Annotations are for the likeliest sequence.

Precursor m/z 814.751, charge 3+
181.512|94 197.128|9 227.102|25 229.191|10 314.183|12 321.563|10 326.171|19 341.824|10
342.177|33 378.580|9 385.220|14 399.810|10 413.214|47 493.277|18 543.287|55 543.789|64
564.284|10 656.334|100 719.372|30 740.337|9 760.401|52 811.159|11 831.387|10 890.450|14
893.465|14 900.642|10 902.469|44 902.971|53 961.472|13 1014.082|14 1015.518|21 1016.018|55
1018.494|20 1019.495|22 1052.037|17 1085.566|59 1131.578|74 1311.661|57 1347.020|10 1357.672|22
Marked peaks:
y4+ 564.284
y6+ 760.401
y9+ 1085.566
y9++ 543.287
y11+ 1311.661
y11++ 656.334
y17++ 902.469
y19++ 1015.518
b5+ 342.177
b6+ 413.214
b12+ 961.472
b13+ 1018.494
b14+ 1131.578
b16+ 1357.672
y17-H2O++ 893.465
a5+ 314.183
a6+ 385.220
internal-PV 197.128
internal-PE 227.102
internal-EPV 326.171
internal-PPGAGL 493.277
y9++ isotope 543.789
y17++ isotope 902.971
b13+ isotope 1019.495
Match: GAAAAAPEPPGAGLPEPVEPVM[Oxidation]LER (90%)
PTMs: oxidation on M22
Chemical formula: C107H172N28O35S
Calculated mass: 2441.2261 Da
Observed mass: 2441.231 Da
Residues the ladder does not order: G1-A5, P7-E8, P9-A12, P15-E16, P17-E19, P20-V21, M22-R25

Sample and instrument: The sample under study is from Chlamydomonas reinhardtii. Experimental condition: strain: CC-4422 (dhc1b-3, mt+); genotype: dhc1b-3 temperature-sensitive dynein-2 heavy chain mutant; material: cilia; treatment: 34 °C for 10 hours, in situ DSSO cross-linking; medium: Tris-acetate-phosphate (TAP); extract: DSSO cross-linked peptides, size exclusion chromatography fraction; fraction: SEC A4. Protein digestion was performed with trypsin. The instrument was Orbitrap Eclipse.